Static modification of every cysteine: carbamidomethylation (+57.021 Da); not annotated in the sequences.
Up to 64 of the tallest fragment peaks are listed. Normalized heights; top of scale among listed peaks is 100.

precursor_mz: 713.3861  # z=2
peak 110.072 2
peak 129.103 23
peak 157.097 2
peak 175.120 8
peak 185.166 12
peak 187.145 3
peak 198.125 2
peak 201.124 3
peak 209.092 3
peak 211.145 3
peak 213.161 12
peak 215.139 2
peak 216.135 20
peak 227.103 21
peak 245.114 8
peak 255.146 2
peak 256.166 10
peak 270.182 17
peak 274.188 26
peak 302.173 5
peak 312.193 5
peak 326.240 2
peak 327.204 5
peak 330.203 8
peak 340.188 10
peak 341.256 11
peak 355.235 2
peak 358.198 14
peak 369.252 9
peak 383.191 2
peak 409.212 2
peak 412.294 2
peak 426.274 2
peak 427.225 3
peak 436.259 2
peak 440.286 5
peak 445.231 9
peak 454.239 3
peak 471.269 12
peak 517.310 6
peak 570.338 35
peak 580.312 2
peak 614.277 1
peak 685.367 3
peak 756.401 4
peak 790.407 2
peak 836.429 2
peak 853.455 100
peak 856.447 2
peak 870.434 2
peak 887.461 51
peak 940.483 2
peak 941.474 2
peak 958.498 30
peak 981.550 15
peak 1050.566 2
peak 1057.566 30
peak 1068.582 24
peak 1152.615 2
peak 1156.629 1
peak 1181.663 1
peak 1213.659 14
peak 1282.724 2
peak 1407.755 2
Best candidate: (+42.01)-TTISKPADVPAQR
ID confidence: secure, 99%
Modified residues: acetylation on the N-terminus
Cleavages seen: 10 of 12
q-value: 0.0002
Protein's organism: Streptomyces rimosus
Neutral mass: 1424.758 Da
Order not shown by the fragments: P10-Q12
Peak assignments:
* 175.120 = y1+
* 187.145 = int(TI-CO)
* 198.125 = int(SK-H2O)
* 201.124 = int(IS)
* 215.139 = int(TI)
* 216.135 = int(SK)
* 227.103 = b2-H2O+
* 245.114 = b2+
* 302.173 = int(TIS)
* 330.203 = a3+
* 340.188 = b3-H2O+
* 358.198 = b3+
* 383.191 = int(PADV)
* 426.274 = int(ISKP)
* 445.231 = b4+
* 454.239 = y4-NH3+
* 471.269 = y4+
* 570.338 = y5+
* 685.367 = y6+
* 756.401 = y7+
* 836.429 = y8-NH3+
* 853.455 = y8+
* 856.447 = b8+
* 981.550 = y9+
* 1050.566 = y10-H2O+
* 1068.582 = y10+
* 1181.663 = y11+
* 1282.724 = y12+

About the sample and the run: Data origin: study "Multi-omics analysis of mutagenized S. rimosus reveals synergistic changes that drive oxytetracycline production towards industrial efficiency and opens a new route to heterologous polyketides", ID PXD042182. Organism: Streptomyces rimosus subsp. rimosus. Sample conditions: material: cells. The proteins were cleaved with trypsin. The instrument was Q Exactive HF. Multiply charged fragments may be listed at their singly charged m/z, since the data were charge-deconvoluted.